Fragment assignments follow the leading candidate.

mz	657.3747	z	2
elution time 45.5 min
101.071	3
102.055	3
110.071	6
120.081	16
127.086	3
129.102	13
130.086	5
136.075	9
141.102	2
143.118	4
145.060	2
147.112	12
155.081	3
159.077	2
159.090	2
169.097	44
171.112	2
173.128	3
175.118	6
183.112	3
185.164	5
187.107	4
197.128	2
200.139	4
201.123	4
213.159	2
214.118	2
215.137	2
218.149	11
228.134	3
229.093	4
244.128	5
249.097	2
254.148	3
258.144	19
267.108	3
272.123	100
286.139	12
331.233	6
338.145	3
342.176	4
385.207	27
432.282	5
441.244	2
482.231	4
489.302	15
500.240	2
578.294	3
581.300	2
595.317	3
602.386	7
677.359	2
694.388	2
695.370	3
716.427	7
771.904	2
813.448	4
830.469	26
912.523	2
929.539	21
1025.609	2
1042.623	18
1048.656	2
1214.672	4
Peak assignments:
147.112: y1
218.149: y2
331.233: y3
432.282: y4
489.302: y5
602.386: y6
716.427: y7
830.469: y8
929.539: y9
1042.623: y10
1214.672: y11
272.123: b2
385.207: b3
129.102: y1-H2O
130.086: y1-NH3
200.139: y2-H2O
201.123: y2-NH3
813.448: y8-NH3
244.128: a2
143.118: internal LG-CO
159.077: internal GT
171.112: internal LG
185.164: internal LV-CO
197.128: internal TI-H2O
213.159: internal LV
214.118: internal VN
215.137: internal TI
228.134: internal NL
229.093: internal NN
258.144: internal D(cam)L-CO
286.139: internal D(cam)L
342.176: internal NNL
441.244: internal LVNN
Suggested sequence: VD(cam)LVNNLGTIAK, 75%; else (cam)-VDLVNNLGTIAK, 15%
The fragments leave the site open.
Protein: Heat shock protein 90 (Q5DK78)
Location: 66-77
Neutral mass: 1312.735 Da

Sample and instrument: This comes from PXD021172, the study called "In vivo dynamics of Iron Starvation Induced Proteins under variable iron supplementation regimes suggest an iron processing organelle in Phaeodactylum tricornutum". Species of origin: Phaeodactylum tricornutum. Sample details: material: cells. The digesting enzyme was trypsin. For these measurements the instrument was Q Exactive Plus.